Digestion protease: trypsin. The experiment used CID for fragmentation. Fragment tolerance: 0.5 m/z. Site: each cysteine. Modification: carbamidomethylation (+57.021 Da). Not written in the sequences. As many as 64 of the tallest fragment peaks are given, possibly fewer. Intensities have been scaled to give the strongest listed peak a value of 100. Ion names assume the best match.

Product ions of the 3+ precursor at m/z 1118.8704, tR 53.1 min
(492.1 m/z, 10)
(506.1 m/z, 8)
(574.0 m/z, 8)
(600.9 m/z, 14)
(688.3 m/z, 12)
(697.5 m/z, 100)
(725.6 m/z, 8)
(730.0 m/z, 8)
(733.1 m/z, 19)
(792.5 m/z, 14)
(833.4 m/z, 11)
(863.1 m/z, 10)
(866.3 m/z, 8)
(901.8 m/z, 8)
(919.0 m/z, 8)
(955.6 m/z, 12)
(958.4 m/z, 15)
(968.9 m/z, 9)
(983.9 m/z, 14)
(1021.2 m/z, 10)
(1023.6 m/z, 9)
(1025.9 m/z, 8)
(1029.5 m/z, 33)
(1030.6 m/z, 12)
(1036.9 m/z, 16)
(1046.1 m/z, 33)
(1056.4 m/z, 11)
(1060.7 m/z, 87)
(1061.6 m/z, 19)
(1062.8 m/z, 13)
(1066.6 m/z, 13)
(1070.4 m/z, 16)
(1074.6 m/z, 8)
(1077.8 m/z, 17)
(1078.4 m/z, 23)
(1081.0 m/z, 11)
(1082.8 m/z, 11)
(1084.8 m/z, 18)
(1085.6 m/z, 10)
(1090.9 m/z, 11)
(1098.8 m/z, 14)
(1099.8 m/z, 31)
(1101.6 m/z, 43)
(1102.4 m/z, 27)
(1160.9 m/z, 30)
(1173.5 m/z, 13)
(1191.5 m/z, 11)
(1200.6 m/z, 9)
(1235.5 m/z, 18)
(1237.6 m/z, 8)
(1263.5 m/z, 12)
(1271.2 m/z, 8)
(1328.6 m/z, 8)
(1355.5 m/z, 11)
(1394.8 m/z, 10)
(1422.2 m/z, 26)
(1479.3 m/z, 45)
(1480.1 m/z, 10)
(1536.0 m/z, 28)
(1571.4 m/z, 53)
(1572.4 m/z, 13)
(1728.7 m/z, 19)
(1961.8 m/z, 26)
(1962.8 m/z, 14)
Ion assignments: y7 at 792.5, y14^2 at 697.5, y15^2 at 733.1, y17^2 at 833.4, y21^2 at 1060.7, y23^2 at 1160.9, y28^2 at 1479.3, y30^2 at 1571.4, y31^3 at 1081.0, b11 at 1235.5, b18 at 1961.8, b19^2 at 1029.5, b20^2 at 1078.4, y11-NH3 at 1085.6, b19-H2O^2 at 1021.2, b24-H2O^2 at 1237.6, y16 or y29^2 at 1536.0, b18 13C at 1962.8
Likeliest peptide: NVAIDDDEYSLPQDDEAAPPPPAAAPEKPPPK
Estimated confidence: 90%
Also possible: none found
Chemical formula: C148H224N36O53; Calculated mass: 3353.5939 Da; Explained intensity: 46%; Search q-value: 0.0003; Neutral mass: 3353.589 Da; Order not shown by the fragments: A3-I4, D5-Y9, S10-L11, P12-D15, E16-A17, P21-A25, P26-K32